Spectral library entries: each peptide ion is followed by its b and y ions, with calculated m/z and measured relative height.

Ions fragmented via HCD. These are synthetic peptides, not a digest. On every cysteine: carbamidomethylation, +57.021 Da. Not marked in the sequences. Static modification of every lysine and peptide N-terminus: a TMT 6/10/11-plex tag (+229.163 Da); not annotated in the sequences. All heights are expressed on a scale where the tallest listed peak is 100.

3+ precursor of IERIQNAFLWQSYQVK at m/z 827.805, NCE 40
314.703|5.0 b3++
343.254|17.0 b1+
371.245|1.0 b4++
376.276|100.0 y1+
435.274|5.0 b5++
472.297|12.0 b2+
475.344|47.0 y2+
492.295|21.0 b6++
527.814|39.0 b7++
601.348|58.0 b8++
603.403|29.0 y3+
628.398|6.0 b3+
657.890|40.0 b9++
741.482|3.0 b4+
750.930|9.0 b10++
766.466|22.0 y4+
814.959|11.0 b11++
853.498|43.0 y5+
858.475|5.0 b12++
981.557|13.0 y6+
983.584|10.0 b6+
1054.621|12.0 b7+
1167.636|11.0 y7+
1201.689|22.0 b8+
1280.720|3.0 y8+
1314.773|18.0 b9+
1498.826|6.0 y10+
1500.852|7.0 b10+

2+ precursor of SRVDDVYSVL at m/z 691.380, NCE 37
132.102|6.0 y1+
231.170|13.0 y2+
318.202|1.0 y3+
401.716|100.0 b5++
451.251|23.0 b6++
473.303|2.0 b2+
532.782|46.0 b7++
533.282|17.0 y9++
572.372|1.0 b3+
576.298|81.0 b8++
625.833|17.0 b9++
687.399|7.0 b4+
802.426|28.0 b5+
901.494|12.0 b6+
1064.557|9.0 b7+
1065.557|4.0 y9+
1151.589|16.0 b8+
1250.658|1.0 b9+

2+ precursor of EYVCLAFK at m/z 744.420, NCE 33
359.213|100.0 b1+
376.276|67.0 y1+
522.276|82.0 b2+
523.344|64.0 y2+
594.381|65.0 y3+
621.345|64.0 b3+
707.465|35.0 y4+
781.375|47.0 b4+
867.496|71.0 y5+
894.459|40.0 b5+
965.496|50.0 b6+
966.564|36.0 y6+
1112.565|16.0 b7+
1129.628|32.0 y7+

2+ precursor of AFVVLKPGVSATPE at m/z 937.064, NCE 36
148.060|6.1 y1+
245.113|100.0 y2+
301.207|71.9 b1+
346.161|13.4 y3+
448.276|80.5 b2+
547.344|75.6 b3+
635.918|31.7 b8++
646.413|76.8 b4+
685.452|45.1 b9++
728.968|61.0 b10++
757.373|22.0 y8+
759.497|43.9 b5+
764.487|63.4 b11++
815.011|61.0 b12++
1114.631|8.5 y9+
1116.755|29.3 b6+
1326.783|3.7 y11+